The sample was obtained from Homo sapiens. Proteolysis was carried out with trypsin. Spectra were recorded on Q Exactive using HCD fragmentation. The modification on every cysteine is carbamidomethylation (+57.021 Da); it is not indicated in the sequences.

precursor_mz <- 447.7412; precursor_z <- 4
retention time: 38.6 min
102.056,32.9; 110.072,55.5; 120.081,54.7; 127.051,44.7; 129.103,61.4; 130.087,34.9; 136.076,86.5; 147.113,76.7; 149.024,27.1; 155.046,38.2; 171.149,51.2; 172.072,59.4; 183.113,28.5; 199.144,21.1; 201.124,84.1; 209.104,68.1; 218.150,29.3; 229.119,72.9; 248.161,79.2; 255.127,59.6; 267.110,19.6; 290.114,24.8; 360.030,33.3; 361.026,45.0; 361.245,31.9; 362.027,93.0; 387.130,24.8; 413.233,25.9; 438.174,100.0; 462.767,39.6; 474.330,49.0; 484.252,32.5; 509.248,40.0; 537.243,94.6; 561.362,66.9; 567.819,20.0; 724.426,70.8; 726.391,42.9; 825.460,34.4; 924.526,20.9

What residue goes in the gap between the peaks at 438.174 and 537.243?
Between the peaks lies a gap of 99.069, matching valine (V), for which the residue mass is 99.068.

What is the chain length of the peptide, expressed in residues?
The peptide is 15 residues long.

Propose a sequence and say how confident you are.
AHNDVVEVVVK[GG]HEAK - high, 99%

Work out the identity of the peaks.
y1 +K 147.113; y2 +A 218.150; y4 +HE 484.252; y5 +K[GG] 726.391; y6 +V 825.460; y6++ 413.233; y7 +V 924.526; y7++ 462.767; b2 +AH 209.104; b4 +ND 438.174; b5 +V 537.243; y1-H2O 129.103; y1-NH3 130.087; y2-NH3 201.124; y9-H2O++ 567.819; a5 509.248; immonium E 102.056; immonium H 110.072

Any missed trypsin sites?
Count: 0.